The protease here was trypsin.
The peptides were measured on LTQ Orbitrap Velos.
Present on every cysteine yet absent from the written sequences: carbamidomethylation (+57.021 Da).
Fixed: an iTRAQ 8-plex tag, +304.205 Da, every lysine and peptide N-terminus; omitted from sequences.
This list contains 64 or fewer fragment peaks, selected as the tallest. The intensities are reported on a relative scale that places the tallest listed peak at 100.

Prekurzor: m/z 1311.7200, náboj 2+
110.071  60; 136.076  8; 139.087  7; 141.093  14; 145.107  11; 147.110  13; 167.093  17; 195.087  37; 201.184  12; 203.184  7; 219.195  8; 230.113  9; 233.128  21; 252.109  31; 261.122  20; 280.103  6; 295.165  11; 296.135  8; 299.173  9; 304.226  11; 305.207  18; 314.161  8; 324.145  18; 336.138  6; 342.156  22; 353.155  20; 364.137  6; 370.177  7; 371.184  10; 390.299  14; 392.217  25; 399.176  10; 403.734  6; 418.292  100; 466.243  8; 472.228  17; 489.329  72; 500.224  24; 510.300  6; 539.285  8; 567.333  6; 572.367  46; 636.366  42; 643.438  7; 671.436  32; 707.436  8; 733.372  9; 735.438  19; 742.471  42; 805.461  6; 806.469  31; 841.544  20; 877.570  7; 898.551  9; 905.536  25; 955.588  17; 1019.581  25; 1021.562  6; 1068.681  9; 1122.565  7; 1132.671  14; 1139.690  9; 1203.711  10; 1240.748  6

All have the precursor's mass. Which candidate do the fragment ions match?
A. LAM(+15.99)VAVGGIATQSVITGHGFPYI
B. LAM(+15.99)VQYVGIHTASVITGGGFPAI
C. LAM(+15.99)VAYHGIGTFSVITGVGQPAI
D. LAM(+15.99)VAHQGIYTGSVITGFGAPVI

Pick A, LAM(+15.99)VAVGGIATQSVITGHGFPYI.

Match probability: 99%
Fragment ions:
110.071  imm(H)
136.076  imm(Y)
167.093  int(GH-CO)
195.087  int(GH)
230.113  int(TQ)
233.128  int(PY-CO)
252.109  int(GHG)
261.122  int(PY)
295.165  y2
296.135  int(TGH)
299.173  int(GGIA)
342.156  int(HGF)
353.155  int(TGHG)
390.299  a1
392.217  y3
399.176  int(GHGF)
418.292  b1
489.329  b2
539.285  y4
572.367  b3-CH4SO
636.366  b3
671.436  b4-CH4SO
707.436  a4
733.372  y6
735.438  b4
742.471  b5-CH4SO
806.469  b5
841.544  b6-CH4SO
905.536  b6
955.588  b8-CH4SO
1019.581  b8
1132.671  b9
1203.711  b10
1240.748  b11-CH4SO